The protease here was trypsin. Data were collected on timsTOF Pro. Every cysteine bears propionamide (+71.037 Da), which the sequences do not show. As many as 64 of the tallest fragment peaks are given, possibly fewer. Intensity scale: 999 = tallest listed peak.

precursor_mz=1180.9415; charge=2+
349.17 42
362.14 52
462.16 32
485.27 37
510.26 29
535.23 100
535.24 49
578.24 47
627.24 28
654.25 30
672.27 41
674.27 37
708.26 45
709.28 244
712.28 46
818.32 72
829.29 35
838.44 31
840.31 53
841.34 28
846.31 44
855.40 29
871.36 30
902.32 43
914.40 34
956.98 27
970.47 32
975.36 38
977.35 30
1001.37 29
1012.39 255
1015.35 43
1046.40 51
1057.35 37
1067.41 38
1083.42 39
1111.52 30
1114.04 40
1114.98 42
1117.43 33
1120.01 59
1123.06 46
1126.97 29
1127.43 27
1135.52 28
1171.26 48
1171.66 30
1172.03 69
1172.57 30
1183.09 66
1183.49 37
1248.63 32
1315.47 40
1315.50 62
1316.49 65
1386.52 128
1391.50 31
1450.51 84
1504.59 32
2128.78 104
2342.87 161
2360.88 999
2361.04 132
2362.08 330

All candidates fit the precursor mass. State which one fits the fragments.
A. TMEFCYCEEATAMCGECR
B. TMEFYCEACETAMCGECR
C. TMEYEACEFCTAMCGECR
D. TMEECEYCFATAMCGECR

Pick B, TMEFYCEACETAMCGECR.

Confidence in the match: near certain, 99%
Peak labels: 2360.88 (precursor); 1012.39 (y8); 709.28 (y5); 1386.52 (y11); 2128.78 (y16); 535.23 (y4); 1450.51 (b11); 818.32 (a6); 1315.50 (y10); 840.31 (y6); 362.14 (b3); 1046.40 (b8); 846.31 (b6); 349.17 (y2); 672.27 (b5); 975.36 (b7); 654.25 (b5-H2O)